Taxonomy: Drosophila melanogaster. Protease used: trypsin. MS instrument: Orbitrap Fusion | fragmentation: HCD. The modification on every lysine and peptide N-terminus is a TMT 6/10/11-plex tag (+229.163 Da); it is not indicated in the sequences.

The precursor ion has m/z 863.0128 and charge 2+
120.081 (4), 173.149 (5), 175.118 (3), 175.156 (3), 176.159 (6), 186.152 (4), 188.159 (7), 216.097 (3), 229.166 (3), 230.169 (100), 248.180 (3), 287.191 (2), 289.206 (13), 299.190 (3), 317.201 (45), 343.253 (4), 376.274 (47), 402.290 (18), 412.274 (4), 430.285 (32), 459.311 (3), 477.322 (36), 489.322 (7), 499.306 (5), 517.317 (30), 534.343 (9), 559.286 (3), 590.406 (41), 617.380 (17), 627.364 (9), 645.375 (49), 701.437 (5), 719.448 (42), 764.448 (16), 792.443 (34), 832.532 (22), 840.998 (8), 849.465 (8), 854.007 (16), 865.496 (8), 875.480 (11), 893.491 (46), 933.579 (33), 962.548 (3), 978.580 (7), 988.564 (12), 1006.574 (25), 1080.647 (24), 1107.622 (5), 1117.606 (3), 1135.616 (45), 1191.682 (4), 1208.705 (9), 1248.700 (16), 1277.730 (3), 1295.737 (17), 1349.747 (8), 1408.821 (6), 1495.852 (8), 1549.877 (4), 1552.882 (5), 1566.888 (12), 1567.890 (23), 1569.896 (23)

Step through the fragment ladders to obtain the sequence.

Charge 2+ and m/z 863.0128 put the neutral mass of the precursor at 1724.011 Da.

y series read C-terminus first; origin at water plus a proton (19.018):
y1 376.274: +357.256 = K(+229.16)
y2 477.322: +101.048 = T
y3 590.406: +113.084 = L/I
y4 719.448: +129.042 = E
y5 832.532: +113.084 = L/I
y6 933.579: +101.047 = T
y7 1080.647: +147.068 = F
y8 1208.705: +128.058 = Q
y9 1295.737: +87.032 = S
y10 1408.821: +113.084 = L/I
Intact peptide (MH+) less the final y ion: 316.20 = S with the terminal +229.16

From a start of one proton (1.007), the b ions read from the N-terminal end:
b1 317.201: +316.194 = S with the terminal +229.16
b2 430.285: +113.084 = L/I
b3 517.317: +87.032 = S
b4 645.375: +128.058 = Q
b5 792.443: +147.068 = F
b6 893.491: +101.048 = T
b7 1006.574: +113.083 = L/I
b8 1135.616: +129.042 = E
b9 1248.700: +113.084 = L/I
b10 1349.747: +101.047 = T
Step from the final b ion to the whole peptide (MH+ - H2O): 357.26 = K(+229.16)

The spectrum matches SLSQFTIELTK, whose calculated mass is 1724.013 Da. The ladders do not distinguish L from I.

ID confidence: near certain
Peak annotations:
| m/z | ion |
|---|---|
| 120.081 | imm(F) |
| 216.097 | internal-SQ |
| 230.169 | whole tag |
| 289.206 | a(1) |
| 317.201 | b(1) |
| 376.274 | y(1) |
| 402.290 | a(2) |
| 412.274 | b(2)-H2O |
| 430.285 | b(2) |
| 459.311 | y(2)-H2O |
| 477.322 | y(2) |
| 489.322 | a(3) |
| 499.306 | b(3)-H2O |
| 517.317 | b(3) |
| 590.406 | y(3) |
| 617.380 | a(4) |
| 627.364 | b(4)-H2O |
| 645.375 | b(4) |
| 701.437 | y(4)-H2O |
| 719.448 | y(4) |
| 764.448 | a(5) |
| 792.443 | b(5) |
| 832.532 | y(5) |
| 854.007 | precursor-H2O 2+ |
| 865.496 | a(6) |
| 875.480 | b(6)-H2O |
| 893.491 | b(6) |
| 933.579 | y(6) |
| 978.580 | a(7) |
| 988.564 | b(7)-H2O |
| 1006.574 | b(7) |
| 1080.647 | y(7) |
| 1107.622 | a(8) |
| 1117.606 | b(8)-H2O |
| 1135.616 | b(8) |
| 1191.682 | y(8)-NH3 |
| 1208.705 | y(8) |
| 1248.700 | b(9) |
| 1277.730 | y(9)-H2O |
| 1295.737 | y(9) |
| 1349.747 | b(10) |
| 1408.821 | y(10) |